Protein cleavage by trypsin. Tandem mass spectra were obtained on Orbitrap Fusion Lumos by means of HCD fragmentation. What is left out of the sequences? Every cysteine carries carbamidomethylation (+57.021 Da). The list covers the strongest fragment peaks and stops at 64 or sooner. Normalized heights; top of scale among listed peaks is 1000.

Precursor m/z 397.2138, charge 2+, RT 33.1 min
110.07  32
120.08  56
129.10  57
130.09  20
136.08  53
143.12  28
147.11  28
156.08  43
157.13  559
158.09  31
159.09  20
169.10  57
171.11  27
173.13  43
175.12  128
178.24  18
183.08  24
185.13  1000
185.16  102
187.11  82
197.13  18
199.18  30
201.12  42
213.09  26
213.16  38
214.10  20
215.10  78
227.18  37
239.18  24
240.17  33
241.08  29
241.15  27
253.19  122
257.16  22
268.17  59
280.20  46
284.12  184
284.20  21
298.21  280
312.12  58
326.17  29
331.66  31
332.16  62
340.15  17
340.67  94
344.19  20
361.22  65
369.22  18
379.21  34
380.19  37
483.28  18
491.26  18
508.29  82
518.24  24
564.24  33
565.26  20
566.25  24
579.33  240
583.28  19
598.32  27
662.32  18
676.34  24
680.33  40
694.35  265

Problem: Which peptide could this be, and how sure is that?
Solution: VDAFSVR
Confidence: 99%

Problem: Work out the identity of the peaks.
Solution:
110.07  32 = ?
120.08  56 = immonium F
129.10  57 = ?
130.09  20 = ?
136.08  53 = ?
143.12  28 = ?
147.11  28 = ?
156.08  43 = ?
157.13  559 = ?
158.09  31 = y1-NH3
159.09  20 = ?
169.10  57 = ?
171.11  27 = ?
173.13  43 = ?
175.12  128 = y1
178.24  18 = ?
183.08  24 = ?
185.13  1000 = ?
185.16  102 = ?
187.11  82 = a2
197.13  18 = ?
199.18  30 = ?
201.12  42 = ?
213.09  26 = ?
213.16  38 = ?
214.10  20 = ?
215.10  78 = b2
227.18  37 = ?
239.18  24 = ?
240.17  33 = ?
241.08  29 = ?
241.15  27 = ?
253.19  122 = ?
257.16  22 = y2-NH3
268.17  59 = ?
280.20  46 = ?
284.12  184 = ?
284.20  21 = ?
298.21  280 = ?
312.12  58 = ?
326.17  29 = ?
331.66  31 = ?
332.16  62 = ?
340.15  17 = ?
340.67  94 = ?
344.19  20 = y3-NH3
361.22  65 = y3
369.22  18 = ?
379.21  34 = ?
380.19  37 = ?
483.28  18 = ?
491.26  18 = y4-NH3
508.29  82 = y4
518.24  24 = ?
564.24  33 = ?
565.26  20 = ?
566.25  24 = ?
579.33  240 = y5
583.28  19 = ?
598.32  27 = ?
662.32  18 = ?
676.34  24 = y6-H2O
680.33  40 = ?
694.35  265 = y6

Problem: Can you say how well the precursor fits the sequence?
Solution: Expected m/z 397.2138; deviation +0.1 ppm.